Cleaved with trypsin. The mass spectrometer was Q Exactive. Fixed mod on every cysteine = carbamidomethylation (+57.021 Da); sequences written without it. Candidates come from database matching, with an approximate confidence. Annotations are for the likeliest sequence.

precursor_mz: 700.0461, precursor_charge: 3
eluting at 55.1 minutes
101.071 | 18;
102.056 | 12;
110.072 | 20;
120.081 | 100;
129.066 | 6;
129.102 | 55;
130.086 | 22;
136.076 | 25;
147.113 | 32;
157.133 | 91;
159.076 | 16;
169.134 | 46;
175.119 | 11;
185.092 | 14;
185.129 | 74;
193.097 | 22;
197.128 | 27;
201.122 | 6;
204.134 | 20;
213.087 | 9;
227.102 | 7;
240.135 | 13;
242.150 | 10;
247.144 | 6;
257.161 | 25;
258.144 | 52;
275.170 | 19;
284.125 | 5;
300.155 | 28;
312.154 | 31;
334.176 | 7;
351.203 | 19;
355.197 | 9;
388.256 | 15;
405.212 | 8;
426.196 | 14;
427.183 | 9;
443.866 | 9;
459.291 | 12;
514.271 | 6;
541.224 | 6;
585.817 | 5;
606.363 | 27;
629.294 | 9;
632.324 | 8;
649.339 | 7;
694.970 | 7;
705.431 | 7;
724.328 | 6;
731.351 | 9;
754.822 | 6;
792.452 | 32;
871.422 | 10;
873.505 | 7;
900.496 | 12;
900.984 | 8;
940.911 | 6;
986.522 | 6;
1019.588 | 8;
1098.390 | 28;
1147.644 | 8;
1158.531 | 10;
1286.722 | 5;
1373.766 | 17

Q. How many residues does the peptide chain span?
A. It has 19 residues.

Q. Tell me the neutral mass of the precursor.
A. The calculation (m/z − 1.00728) × 3 returns 2097.116 Da.

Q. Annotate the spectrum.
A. {"Q immonium": 101.071, "E immonium": 102.056, "F immonium": 120.081, "y1-H2O+": 129.102, "y1-NH3+": 130.086, "y1+": 147.113, "a2+": 157.133, "internal PV-CO": 169.134, "internal DP-CO": 185.092, "b2+": 185.129, "internal PV": 197.128, "internal IS": 201.122, "internal DP": 213.087, "internal PE": 227.102, "internal VF": 247.144, "y2-H2O+": 257.161, "y2-NH3+": 258.144, "y2+": 275.170, "internal ADP": 284.125, "b3+": 300.155, "internal DPV": 312.154, "internal SVF": 334.176, "internal PEK": 355.197, "y3+": 388.256, "internal SVFA": 405.212, "internal PVDN": 426.196, "internal DPVD": 427.183, "y4+": 459.291, "y5+": 606.363, "y6+": 705.431, "y7+": 792.452, "y9+": 1019.588, "y12+": 1373.766}

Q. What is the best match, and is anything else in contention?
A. IADPVDNPEKNISVFALQK
Confidence: 99%
Likely also present: AGISAEEIDYFGK, 2+, precursor 700.34. Ions: b2+ 129.066, y2+ 204.134, b3+ 242.150, y3+ 351.203, y5+ 629.294, y7+ 871.422, y10+ 1158.531